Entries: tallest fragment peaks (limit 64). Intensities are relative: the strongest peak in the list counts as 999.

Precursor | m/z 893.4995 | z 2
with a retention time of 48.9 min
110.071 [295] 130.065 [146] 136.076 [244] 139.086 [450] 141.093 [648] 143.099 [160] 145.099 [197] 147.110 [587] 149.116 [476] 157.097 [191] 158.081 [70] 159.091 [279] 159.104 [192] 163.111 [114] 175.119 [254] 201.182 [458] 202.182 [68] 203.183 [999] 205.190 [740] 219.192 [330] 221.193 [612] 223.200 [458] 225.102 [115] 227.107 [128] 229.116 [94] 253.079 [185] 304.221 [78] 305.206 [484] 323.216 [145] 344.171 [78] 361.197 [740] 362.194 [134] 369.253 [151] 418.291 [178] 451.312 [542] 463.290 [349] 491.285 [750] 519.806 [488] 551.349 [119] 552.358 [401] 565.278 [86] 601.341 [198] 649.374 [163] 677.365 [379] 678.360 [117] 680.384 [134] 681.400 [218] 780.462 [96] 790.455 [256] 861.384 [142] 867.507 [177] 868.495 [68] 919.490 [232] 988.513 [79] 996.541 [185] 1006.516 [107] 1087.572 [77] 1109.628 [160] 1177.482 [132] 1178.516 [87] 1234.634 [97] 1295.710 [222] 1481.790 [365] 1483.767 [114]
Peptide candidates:
#1 [+304.2054]-WWIESVETK[+304.2054] (0.99)
Modified residues: an iTRAQ 8-plex tag on the N-terminus and an iTRAQ 8-plex tag on K9
Chemical formula: C70[13C]14H128N18[15N]2O22
Mass error: -4.4 ppm
Bond coverage: 8 of 8
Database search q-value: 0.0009
Observed mass: 1784.984 Da
Order taken from the database: none
Peaks accounted for: 451.312 [y1+], 552.358 [y2+], 681.400 [y3+], 780.462 [y4+], 867.507 [y5+], 996.541 [y6+], 1109.628 [y7+], 1295.710 [y8+], 491.285 [b1+], 677.365 [b2+], 790.455 [b3+], 919.490 [b4+], 1006.516 [b5+], 1234.634 [b7+], 988.513 [b5-H2O+], 1087.572 [b6-H2O+], 463.290 [a1+], 649.374 [a2+], 159.091 [Imm-W]

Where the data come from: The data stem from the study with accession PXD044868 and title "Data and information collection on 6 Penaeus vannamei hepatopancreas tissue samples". The biological material was derived from Penaeus vannamei. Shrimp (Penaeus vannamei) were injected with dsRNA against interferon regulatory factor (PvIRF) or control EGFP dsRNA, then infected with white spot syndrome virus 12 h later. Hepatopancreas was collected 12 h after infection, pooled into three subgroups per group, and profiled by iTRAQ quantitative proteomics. The sample: material: hepatopancreas; treatment: white spot syndrome virus infection; time: 12 h post infection. Proteins were cut into peptides with trypsin. The mass spectrometer used for acquisition was Q Exactive HF.